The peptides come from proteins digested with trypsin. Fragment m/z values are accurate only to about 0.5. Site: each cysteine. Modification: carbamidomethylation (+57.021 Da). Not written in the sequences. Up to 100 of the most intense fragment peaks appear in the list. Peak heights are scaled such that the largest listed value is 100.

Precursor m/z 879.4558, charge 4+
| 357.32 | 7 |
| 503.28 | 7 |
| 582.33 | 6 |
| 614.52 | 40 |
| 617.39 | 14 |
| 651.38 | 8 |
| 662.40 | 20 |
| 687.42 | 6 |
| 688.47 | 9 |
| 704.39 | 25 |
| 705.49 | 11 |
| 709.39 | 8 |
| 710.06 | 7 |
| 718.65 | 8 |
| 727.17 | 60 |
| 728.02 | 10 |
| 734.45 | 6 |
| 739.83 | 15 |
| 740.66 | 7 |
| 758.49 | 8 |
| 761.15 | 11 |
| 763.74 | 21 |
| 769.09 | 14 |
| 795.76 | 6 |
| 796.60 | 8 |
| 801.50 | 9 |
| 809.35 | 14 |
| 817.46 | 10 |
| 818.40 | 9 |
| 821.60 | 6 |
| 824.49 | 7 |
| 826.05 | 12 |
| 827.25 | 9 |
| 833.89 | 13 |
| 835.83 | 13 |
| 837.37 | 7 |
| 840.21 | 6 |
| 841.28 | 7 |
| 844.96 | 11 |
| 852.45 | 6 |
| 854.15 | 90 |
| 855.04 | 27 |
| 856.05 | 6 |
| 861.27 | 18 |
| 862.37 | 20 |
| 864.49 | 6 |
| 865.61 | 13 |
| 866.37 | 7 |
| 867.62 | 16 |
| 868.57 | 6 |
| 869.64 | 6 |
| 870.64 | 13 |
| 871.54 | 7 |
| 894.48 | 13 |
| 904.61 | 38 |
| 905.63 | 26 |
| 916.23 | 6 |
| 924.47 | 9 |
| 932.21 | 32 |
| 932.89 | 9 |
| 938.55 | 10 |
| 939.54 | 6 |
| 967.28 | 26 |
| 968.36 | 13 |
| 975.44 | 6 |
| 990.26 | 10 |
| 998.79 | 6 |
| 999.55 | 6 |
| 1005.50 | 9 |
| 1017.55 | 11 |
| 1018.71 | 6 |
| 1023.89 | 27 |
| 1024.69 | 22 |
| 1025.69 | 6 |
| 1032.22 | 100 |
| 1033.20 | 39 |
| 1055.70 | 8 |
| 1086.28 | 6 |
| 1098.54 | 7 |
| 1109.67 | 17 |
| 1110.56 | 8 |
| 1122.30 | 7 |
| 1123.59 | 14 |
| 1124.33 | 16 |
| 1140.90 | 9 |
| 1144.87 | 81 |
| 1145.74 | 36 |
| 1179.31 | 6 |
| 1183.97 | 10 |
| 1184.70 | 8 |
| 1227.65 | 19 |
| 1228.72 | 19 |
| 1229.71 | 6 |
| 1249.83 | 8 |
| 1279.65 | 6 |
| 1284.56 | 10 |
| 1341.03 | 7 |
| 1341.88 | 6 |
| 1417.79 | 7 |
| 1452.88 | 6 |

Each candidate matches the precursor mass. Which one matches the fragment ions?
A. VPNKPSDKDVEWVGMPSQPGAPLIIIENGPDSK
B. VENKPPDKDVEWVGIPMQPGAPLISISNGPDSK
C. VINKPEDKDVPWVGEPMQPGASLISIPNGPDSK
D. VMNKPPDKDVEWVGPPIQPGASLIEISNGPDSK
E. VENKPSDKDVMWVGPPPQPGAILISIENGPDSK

Answer: B

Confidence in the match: 0.99
What each peak is: 503.28: y5; 617.39: y6; 704.39: y7; 817.46: y8; 904.61: y9; 1017.55: y10; 1227.65: y12; 614.52: y12²⁺; 1452.88: y15; 727.17: y15²⁺; 990.26: y20²⁺; 769.09: b13²⁺; 854.15: b15²⁺; 1032.22: b18²⁺; 1144.87: b21²⁺; 763.74: b21³⁺; 1249.83: b23²⁺; 967.28: b27³⁺; 687.42: y7-NH3; 1005.50: b9-H2O; 705.49: y7 isotope; 905.63: y9 isotope; 1018.71: y10 isotope